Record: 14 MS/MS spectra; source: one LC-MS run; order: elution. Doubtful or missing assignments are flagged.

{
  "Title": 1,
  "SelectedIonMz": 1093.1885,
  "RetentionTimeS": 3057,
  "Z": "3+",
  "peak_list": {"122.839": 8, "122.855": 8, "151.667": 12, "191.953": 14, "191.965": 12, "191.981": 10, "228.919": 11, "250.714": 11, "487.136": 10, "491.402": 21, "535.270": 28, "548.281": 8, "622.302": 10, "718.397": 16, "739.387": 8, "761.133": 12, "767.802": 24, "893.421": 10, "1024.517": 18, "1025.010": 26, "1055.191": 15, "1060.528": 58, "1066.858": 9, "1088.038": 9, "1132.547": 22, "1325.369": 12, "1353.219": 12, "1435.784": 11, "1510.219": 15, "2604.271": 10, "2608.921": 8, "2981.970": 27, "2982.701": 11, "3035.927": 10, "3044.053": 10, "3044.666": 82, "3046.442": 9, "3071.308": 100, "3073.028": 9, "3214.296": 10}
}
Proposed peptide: [+304.2071]-DDSPSSLGS[+79.9663]PEEEQPK[+304.2071]QETGASASR
How sure: 85%
Other possibilities: none close
Calculated monoisotopic mass: 3276.5280 Da; Mass error: +4.8 ppm; Backbone bonds with an ion: 6 of 24; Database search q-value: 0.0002
Fragment annotation: 548.281 [y6], 1435.784 [y11], 718.397 [y11^2+], 1024.517 [y16^2+], 535.270 [b2], 622.302 [b3], 893.421 [b6], 1132.547 [b9-H3PO4], 1060.528 [precursor-H3PO4^3+]

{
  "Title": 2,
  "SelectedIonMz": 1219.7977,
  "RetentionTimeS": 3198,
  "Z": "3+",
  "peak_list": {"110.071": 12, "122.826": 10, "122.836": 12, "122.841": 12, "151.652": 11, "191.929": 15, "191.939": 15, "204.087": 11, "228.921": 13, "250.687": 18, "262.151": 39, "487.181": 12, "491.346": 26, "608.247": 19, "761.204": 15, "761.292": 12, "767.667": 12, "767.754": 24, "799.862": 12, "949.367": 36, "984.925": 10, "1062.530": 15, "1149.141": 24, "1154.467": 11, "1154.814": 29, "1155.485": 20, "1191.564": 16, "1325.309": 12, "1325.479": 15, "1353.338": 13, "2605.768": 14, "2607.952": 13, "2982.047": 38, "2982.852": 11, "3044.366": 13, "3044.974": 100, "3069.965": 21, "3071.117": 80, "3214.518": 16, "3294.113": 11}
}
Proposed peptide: [+304.2071]-ELQEEEESHGGS[+79.9663]GSEDS[+79.9663]EAEQPEDC[+57.0215]ADSR
How sure: 25%
Other possibilities: [+304.2071]-ELQEEEES[+79.9663]HGGSGSEDS[+79.9663]EAEQPEDC[+57.0215]ADSR, probability 20%; [+304.2071]-ELQEEEESHGGS[+79.9663]GS[+79.9663]EDSEAEQPEDC[+57.0215]ADSR, probability 5%; [+304.2071]-ELQEEEES[+79.9663]HGGSGS[+79.9663]EDSEAEQPEDC[+57.0215]ADSR, probability 5%
The doubt is over which residue is modified.
Fragment annotation for the first candidate: 262.151 [y2], 608.247 [y5], 949.367 [y8], 1062.530 [b6], 1191.564 [b7], 799.862 [b12-H3PO4^2+], 110.071 [imm(H)]

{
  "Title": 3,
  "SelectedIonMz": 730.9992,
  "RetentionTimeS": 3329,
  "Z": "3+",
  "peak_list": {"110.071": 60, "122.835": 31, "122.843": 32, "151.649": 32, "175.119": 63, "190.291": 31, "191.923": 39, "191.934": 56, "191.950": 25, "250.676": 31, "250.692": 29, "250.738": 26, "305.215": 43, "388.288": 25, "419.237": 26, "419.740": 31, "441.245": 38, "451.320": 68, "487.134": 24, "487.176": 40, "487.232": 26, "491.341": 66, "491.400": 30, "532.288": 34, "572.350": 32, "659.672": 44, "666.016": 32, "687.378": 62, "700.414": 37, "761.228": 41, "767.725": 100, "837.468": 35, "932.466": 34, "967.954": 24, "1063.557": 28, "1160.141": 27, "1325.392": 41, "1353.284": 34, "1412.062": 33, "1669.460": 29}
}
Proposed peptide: [+304.2071]-SAS[+79.9663]ETST[+79.9663]PEHQGGGLLR
How sure: 15%
Other possibilities: [+304.2071]-SAS[+79.9663]ET[+79.9663]STPEHQGGGLLR, probability 15%; [+304.2071]-SASET[+79.9663]ST[+79.9663]PEHQGGGLLR, probability 10%; [+304.2071]-SAS[+79.9663]ETS[+79.9663]TPEHQGGGLLR, probability 10%
The doubt is over which residue is modified.
Fragment annotation for the first candidate: 175.119 [y1], 572.350 [y6], 700.414 [y7], 837.468 [y8], 419.237 [y8^2+], 1063.557 [y10], 532.288 [y10^2+], 110.071 [imm(H)], 305.215 [tag ion]

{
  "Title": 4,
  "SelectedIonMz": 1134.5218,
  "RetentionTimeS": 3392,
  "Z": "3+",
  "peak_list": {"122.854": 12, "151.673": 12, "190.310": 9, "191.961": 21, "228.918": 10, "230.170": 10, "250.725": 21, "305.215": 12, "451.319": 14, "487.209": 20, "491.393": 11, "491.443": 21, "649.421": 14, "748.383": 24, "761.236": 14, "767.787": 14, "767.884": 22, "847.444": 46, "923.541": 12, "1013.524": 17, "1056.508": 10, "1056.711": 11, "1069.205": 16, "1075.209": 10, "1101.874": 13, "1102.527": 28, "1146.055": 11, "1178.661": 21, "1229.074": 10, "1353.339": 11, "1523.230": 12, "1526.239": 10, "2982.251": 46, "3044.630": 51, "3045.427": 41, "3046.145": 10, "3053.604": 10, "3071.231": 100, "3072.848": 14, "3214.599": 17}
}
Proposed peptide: [+304.2071]-AENEVPS[+79.9663]PASS[+79.9663]HHSSNQPASLTEEK[+304.2071]
How sure: 25%
Other possibilities: [+304.2071]-AENEVPS[+79.9663]PASSHHS[+79.9663]SNQPASLTEEK[+304.2071], probability 25%; [+304.2071]-AENEVPS[+79.9663]PASSHHSS[+79.9663]NQPASLTEEK[+304.2071], probability 20%; [+304.2071]-AENEVPS[+79.9663]PAS[+79.9663]SHHSSNQPASLTEEK[+304.2071], probability 20%
The doubt is over which residue is modified.
Fragment annotation for the first candidate: 451.319 [y1], 923.541 [y5], 1178.661 [y8], 1146.055 [y18^2+], 748.383 [b4], 847.444 [b5], 1229.074 [y20-H3PO4^2+], 1013.524 [b7-H3PO4], 1101.874 [precursor-H3PO4^3+], 305.215 [tag ion]

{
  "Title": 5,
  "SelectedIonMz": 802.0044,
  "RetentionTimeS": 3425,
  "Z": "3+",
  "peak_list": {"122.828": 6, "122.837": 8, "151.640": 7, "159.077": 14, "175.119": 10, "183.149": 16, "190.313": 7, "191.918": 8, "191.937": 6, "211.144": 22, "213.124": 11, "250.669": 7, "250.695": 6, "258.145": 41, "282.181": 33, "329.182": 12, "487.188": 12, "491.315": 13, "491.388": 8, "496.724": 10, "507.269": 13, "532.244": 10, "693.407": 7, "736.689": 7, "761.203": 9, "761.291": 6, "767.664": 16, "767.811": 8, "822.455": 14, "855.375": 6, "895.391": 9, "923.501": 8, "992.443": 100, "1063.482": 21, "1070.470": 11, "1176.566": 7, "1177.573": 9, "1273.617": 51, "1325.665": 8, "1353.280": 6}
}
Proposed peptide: [+304.2071]-LSSTETSQSQS[+79.9663]S[+79.9663]HEEFR
How sure: 25%
Other possibilities: [+304.2071]-LSSTETSQS[+79.9663]QSS[+79.9663]HEEFR, probability 20%; [+304.2071]-LSSTETSQS[+79.9663]QS[+79.9663]SHEEFR, probability 15%; [+304.2071]-LSSTETS[+79.9663]QSQSS[+79.9663]HEEFR, probability 15%
The doubt is over which residue is modified.
Fragment annotation for the first candidate: 175.119 [y1], 693.407 [b4], 822.455 [b5], 923.501 [b6]

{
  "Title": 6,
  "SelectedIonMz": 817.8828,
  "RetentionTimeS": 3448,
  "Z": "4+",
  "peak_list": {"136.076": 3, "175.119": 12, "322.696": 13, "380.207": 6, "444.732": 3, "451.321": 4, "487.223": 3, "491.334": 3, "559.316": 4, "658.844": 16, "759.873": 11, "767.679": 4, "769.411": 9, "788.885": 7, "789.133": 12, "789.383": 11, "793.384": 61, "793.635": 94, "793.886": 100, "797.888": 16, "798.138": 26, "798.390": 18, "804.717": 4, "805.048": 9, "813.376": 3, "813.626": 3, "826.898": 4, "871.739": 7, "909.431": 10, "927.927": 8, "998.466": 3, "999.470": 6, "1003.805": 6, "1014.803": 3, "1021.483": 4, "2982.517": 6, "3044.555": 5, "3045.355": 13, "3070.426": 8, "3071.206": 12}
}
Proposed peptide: [+304.2071]-QGS[+79.9663]AESYTSRPSDSDVSLEEDREALR
How sure: 50%
Other possibilities: [+304.2071]-QGSAES[+79.9663]YTSRPSDSDVSLEEDREALR, probability 20%; [+304.2071]-QGSAESYTS[+79.9663]RPSDSDVSLEEDREALR, probability 10%; [+304.2071]-QGSAESYT[+79.9663]SRPSDSDVSLEEDREALR, probability 5%
The doubt is over which residue is modified.
Fragment annotation for the first candidate: 175.119 [y1], 322.696 [y5^2+], 380.207 [y6^2+], 444.732 [y7^2+], 658.844 [y11^2+], 759.873 [y13^2+], 909.431 [y16^2+], 804.717 [y21^3+], 559.316 [b3-H3PO4], 826.898 [b13-H3PO4^2+], 927.927 [b15-H3PO4^2+], 793.384 [precursor-H3PO4^4+], 813.376 [precursor-H2O^4+], 813.626 [precursor-NH3^4+], 136.076 [imm(Y)], 793.635 [precursor-H3PO4^4+ isotope], 793.886 [precursor-H3PO4^4+ 2nd isotope], 805.048 [y21^3+ isotope]

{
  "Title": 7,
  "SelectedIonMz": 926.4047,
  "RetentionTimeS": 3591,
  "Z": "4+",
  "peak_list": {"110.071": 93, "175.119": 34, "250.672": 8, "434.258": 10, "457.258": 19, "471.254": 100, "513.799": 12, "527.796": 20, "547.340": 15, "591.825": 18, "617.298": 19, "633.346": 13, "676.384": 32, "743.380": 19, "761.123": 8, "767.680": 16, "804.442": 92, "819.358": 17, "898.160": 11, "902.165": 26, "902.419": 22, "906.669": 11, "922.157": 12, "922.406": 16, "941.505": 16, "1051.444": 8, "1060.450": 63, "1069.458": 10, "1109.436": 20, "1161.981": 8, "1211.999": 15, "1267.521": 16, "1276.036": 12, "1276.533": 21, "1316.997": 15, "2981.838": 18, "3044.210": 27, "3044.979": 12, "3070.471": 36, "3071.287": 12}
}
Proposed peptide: [+304.2071]-ELEQHIQTSDPENFQSEERS[+79.9663]DSDVNNDR
How sure: 50%
Other possibilities: [+304.2071]-ELEQHIQTSDPENFQS[+79.9663]EERSDSDVNNDR, probability 35%
The doubt is over which residue is modified.
Fragment annotation for the first candidate: 175.119 [y1], 617.298 [y5], 819.358 [y7], 1109.436 [y18^2+], 434.258 [b1], 547.340 [b2], 676.384 [b3], 804.442 [b4], 941.505 [b5], 471.254 [b5^2+], 527.796 [b6^2+], 591.825 [b7^2+], 743.380 [b10^2+], 1060.450 [y18-H3PO4^2+], 1211.999 [y21-H3PO4^2+], 1276.036 [y22-H3PO4^2+], 633.346 [b8-H2O^2+], 922.157 [precursor-NH3^4+], 110.071 [imm(H)], 922.406 [precursor-NH3^4+ isotope], 1276.533 [y22-H3PO4^2+ isotope]

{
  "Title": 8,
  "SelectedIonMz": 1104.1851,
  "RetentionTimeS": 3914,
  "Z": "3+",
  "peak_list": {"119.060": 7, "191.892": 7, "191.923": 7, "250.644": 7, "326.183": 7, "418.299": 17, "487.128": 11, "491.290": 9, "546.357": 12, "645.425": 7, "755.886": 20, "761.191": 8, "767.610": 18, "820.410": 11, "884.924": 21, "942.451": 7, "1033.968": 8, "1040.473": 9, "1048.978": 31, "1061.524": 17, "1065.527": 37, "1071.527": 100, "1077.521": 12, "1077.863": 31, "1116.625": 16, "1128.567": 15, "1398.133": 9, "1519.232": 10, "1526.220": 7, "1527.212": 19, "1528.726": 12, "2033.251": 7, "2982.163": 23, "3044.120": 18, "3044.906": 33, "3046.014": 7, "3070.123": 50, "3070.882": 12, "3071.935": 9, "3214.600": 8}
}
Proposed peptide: [+304.2071]-IQVQEVDGSS[+79.9663]DEEPERPAEASATSAPAR
How sure: 45%
Other possibilities: [+304.2071]-IQVQEVDGS[+79.9663]SDEEPERPAEASATSAPAR, probability 45%
The doubt is over which residue is modified.
Fragment annotation for the first candidate: 1128.567 [y12], 755.886 [y15^2+], 820.410 [y16^2+], 884.924 [y17^2+], 942.451 [y18^2+], 418.299 [b1], 546.357 [b2], 645.425 [b3], 1116.625 [b7], 326.183 [y3-NH3], 1048.978 [y21-H3PO4^2+], 1398.133 [y27-H3PO4^2+], 1071.527 [precursor-H3PO4^3+]

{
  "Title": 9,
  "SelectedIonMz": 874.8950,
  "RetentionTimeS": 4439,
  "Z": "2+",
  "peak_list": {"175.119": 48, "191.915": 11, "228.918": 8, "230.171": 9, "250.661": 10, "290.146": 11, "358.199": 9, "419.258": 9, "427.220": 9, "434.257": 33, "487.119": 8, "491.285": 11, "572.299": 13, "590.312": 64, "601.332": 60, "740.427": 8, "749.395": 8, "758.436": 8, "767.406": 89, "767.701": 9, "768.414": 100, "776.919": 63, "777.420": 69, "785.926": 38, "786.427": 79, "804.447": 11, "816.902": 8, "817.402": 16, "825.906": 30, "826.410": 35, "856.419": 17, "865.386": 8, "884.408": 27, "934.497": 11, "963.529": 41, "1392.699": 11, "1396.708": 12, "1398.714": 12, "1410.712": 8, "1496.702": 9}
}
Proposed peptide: [+304.2071]-ESS[+79.9663]PVPS[+79.9663]PTLDR
How sure: 75%
Other possibilities: [+304.2071]-ES[+79.9663]SPVPS[+79.9663]PTLDR, probability 20%
The doubt is over which residue is modified.
Fragment annotation for the first candidate: 175.119 [y1], 290.146 [y2], 601.332 [y5], 865.386 [y7], 434.257 [b1], 884.408 [b5], 767.406 [y7-H3PO4], 963.529 [y9-H3PO4], 590.312 [b3-H3PO4], 786.427 [b5-H3PO4], 856.419 [a5], 825.906 [precursor-H3PO4^2+], 427.220 [internal-PTLD], 826.410 [precursor-H3PO4^2+ isotope]

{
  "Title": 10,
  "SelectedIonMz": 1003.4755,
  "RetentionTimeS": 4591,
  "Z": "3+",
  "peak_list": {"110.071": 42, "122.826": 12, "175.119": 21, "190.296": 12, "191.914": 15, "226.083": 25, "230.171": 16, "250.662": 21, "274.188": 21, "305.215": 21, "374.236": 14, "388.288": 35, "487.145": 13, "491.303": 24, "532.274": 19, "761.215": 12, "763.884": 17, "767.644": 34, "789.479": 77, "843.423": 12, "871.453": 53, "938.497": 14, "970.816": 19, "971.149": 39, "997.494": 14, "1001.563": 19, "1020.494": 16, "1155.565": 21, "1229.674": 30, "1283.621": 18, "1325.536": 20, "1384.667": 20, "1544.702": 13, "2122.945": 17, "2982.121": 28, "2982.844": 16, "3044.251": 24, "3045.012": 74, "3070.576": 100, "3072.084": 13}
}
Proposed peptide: [+42.0106]-SNLK[+304.2071]PDVEHC[+57.0215]TGAGTGS[+79.9663]PLEEEVR
How sure: 98%
Other possibilities: none close
Calculated monoisotopic mass: 3007.3919 Da; Mass error: +4.2 ppm; Backbone bonds with an ion: 8 of 23
Fragment annotation: 175.119 [y1], 274.188 [y2], 532.274 [y4], 871.453 [y7], 789.479 [b4], 1001.563 [b6], 1229.674 [b8], 763.884 [b10^2+], 997.494 [y9-H3PO4], 1155.565 [y11-H3PO4], 1283.621 [y13-H3PO4], 1384.667 [y14-H3PO4], 1544.702 [y15-H3PO4], 226.083 [b2-H2O], 1020.494 [b17-H3PO4^2+], 970.816 [precursor-H3PO4^3+], 110.071 [imm(H)], 305.215 [tag ion], 971.149 [precursor-H3PO4^3+ isotope]

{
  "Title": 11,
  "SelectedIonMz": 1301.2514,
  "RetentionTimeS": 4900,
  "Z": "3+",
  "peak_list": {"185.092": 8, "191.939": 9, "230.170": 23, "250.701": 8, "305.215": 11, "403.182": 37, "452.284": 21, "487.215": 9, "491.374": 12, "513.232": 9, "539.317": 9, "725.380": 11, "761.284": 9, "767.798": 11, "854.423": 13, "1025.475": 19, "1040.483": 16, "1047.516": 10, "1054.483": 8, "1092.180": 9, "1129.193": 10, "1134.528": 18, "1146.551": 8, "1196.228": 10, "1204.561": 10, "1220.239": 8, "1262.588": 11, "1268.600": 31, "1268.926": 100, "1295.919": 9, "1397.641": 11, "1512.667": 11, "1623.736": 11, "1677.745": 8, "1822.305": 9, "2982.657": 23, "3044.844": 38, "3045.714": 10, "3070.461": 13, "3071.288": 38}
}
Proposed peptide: [+304.2071]-FSGEEGEIEDDES[+79.9663]GTENREEK[+304.2071]DSLQPSAE
How sure: 75%
Other possibilities: [+304.2071]-FSGEEGEIEDDESGTENREEK[+304.2071]DS[+79.9663]LQPSAE, probability 10%
The doubt is over which residue is modified.
Fragment annotation for the first candidate: 403.182 [y4], 1047.516 [y16^2+], 452.284 [b1], 539.317 [b2], 725.380 [b4], 854.423 [b5], 1040.483 [b7], 1397.641 [b10], 1512.667 [b11], 513.232 [y5-H2O], 1146.551 [y18-H3PO4^2+], 1677.745 [b24-NH3^2+], 1268.600 [precursor-H3PO4^3+], 305.215 [tag ion], 1268.926 [precursor-H3PO4^3+ isotope]

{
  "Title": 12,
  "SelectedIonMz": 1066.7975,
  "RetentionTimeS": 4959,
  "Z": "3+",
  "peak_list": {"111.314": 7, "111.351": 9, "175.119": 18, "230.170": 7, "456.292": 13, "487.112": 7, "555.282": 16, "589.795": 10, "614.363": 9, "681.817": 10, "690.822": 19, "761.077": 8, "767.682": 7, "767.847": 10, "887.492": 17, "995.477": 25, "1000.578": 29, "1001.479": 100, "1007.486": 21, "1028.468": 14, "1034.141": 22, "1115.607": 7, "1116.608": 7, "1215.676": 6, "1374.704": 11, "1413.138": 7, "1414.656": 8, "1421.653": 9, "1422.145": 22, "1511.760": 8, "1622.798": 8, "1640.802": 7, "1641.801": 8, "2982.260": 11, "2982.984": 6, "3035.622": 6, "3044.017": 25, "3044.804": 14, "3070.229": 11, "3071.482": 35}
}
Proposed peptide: [+304.2071]-TEAMTRDS[+79.9663]S[+79.9663]DEHC[+57.0215]VDISSVGTPLAR
How sure: 80%
Other possibilities: [+304.2071]-T[+79.9663]EAMTRDSS[+79.9663]DEHC[+57.0215]VDISSVGTPLAR, probability 5%
The doubt is over which residue is modified.
Fragment annotation for the first candidate: 175.119 [y1], 456.292 [y4], 614.363 [y6], 887.492 [y9], 1000.578 [y10], 1115.607 [y11], 1374.704 [y13], 1511.760 [y14], 1640.802 [y15], 555.282 [b7^2+], 1622.798 [y15-H2O], 589.795 [b8-H3PO4^2+], 1034.141 [precursor-H3PO4^3+], 1116.608 [y11 isotope], 1641.801 [y15 isotope]

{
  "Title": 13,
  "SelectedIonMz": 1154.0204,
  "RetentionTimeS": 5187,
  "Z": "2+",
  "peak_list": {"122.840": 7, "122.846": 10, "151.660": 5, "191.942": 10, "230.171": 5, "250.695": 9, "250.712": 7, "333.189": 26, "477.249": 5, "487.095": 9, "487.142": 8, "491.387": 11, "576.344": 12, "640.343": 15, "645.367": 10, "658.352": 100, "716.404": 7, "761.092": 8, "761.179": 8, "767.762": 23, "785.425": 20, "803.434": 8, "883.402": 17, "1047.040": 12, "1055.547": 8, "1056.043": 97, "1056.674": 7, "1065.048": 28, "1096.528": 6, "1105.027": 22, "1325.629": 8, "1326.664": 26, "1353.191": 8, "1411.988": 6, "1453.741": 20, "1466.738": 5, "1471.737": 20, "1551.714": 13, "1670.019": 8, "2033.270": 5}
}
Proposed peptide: [+304.2071]-RDS[+79.9663]AS[+79.9663]PGAASGLDPLDSAR
How sure: 85%
Other possibilities: none close
Calculated monoisotopic mass: 2306.0266 Da; Mass error: -0.1 ppm; Backbone bonds with an ion: 4 of 18; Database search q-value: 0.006
Fragment annotation: 333.189 [y3], 658.352 [y6], 1326.664 [y14], 576.344 [b2], 640.343 [y6-H2O], 1466.738 [y16-H3PO4], 645.367 [b3-H3PO4], 716.404 [b4-H3PO4], 883.402 [b5-H3PO4], 1551.714 [b13-H3PO4], 1105.027 [precursor-H3PO4^2+]

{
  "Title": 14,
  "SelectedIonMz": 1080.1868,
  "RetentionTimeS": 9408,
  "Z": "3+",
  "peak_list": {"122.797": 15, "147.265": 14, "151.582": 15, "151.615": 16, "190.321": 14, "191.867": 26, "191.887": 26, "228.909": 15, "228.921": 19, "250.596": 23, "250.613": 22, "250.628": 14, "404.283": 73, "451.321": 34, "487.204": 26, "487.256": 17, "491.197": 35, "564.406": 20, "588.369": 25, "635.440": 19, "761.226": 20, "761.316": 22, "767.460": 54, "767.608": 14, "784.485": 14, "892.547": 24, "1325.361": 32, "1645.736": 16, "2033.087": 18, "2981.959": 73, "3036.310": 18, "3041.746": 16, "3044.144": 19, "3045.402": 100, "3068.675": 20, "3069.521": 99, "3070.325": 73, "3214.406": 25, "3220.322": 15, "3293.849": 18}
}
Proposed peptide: [+304.2071]-VPSPVS[+79.9663]S[+79.9663]EDDLQEEEQLEQAIK[+304.2071]
How sure: 90%
Other possibilities: none close
Calculated monoisotopic mass: 3237.5228 Da; Mass error: +4.9 ppm; Backbone bonds with an ion: 7 of 21; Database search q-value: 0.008
Fragment annotation: 451.321 [y1], 564.406 [y2], 635.440 [y3], 892.547 [y5], 404.283 [b1], 588.369 [b3], 784.485 [b5]

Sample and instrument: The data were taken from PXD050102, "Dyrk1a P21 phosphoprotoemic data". The material is from Mus musculus. Conditions of this sample: material: whole brain; time: postnatal day 21; extract: phosphopeptide immunoaffinity enrichment. The enzyme used for digestion was trypsin. Measured on Orbitrap Fusion (HCD).